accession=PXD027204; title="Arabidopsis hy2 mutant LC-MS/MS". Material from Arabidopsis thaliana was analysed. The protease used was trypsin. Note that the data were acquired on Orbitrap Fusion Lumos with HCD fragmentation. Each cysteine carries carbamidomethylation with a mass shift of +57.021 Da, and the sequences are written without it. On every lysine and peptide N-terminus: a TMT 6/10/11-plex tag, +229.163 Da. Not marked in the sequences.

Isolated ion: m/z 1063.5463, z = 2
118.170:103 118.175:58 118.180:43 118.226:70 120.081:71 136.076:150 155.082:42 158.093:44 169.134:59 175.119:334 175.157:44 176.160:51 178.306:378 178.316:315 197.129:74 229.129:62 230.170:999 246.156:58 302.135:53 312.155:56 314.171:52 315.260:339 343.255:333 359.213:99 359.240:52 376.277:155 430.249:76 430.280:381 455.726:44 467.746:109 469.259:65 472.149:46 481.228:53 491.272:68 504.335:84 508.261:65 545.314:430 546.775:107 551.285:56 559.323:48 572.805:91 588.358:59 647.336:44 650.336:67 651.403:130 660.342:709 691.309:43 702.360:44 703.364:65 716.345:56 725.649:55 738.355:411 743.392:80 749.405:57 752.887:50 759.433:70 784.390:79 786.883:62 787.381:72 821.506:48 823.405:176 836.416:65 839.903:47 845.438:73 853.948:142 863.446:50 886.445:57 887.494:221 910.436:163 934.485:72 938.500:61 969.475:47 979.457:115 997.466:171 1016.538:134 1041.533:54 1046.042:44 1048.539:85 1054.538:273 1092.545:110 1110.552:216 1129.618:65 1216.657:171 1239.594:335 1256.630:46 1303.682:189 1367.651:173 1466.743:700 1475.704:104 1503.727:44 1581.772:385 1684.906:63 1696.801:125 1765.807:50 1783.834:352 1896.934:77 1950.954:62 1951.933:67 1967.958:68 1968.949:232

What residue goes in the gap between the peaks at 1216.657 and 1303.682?
Spacing 87.025 -> serine (S), residue mass 87.032.

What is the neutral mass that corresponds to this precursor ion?
Subtract 1.00728 from the m/z and multiply the result by 2: 2125.078 Da.

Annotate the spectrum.
* 136.076 = Imm-Y
* 158.093 = y1-NH3+
* 175.119 = y1+
* 229.129 = y2-NH3+
* 230.170 = intact tag
* 246.156 = y2+
* 302.135 = TEA internal
* 314.171 = EAL internal
* 315.260 = a1+
* 343.255 = b1+
* 359.240 = y3+
* 430.280 = b2+
* 545.314 = b3+
* 559.323 = y5+
* 660.342 = b4+
* 759.433 = y7+
* 823.405 = b5+
* 839.903 = y15-H2O++
* 887.494 = y8+
* 910.436 = b6+
* 969.475 = a7+
* 979.457 = b7-H2O+
* 997.466 = b7+
* 1016.538 = y9+
* 1054.538 = p-H2O++
* 1092.545 = b8-H2O+
* 1110.552 = b8+
* 1129.618 = y10+
* 1216.657 = y11+
* 1239.594 = b9+
* 1303.682 = y12+
* 1367.651 = b10+
* 1581.772 = y14+
* 1696.801 = b13+
* 1765.807 = y16-H2O+
* 1783.834 = y16+

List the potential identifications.
ISDDYSSLEQVTEALAR
Assignment confidence: high
Not ruled out: none

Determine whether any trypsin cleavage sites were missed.
None were missed.

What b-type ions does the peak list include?
b1, b2, b3, b4, b5, b6, b7, b8, b9, b10 and b13.

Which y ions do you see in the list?
y1, y2, y3, y5, y7, y8, y9, y10, y11, y12, y14 and y16.

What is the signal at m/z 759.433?
The peak at m/z 759.433 comes from y7+, that is, the last 7 residues (VTEALAR), charge 1+.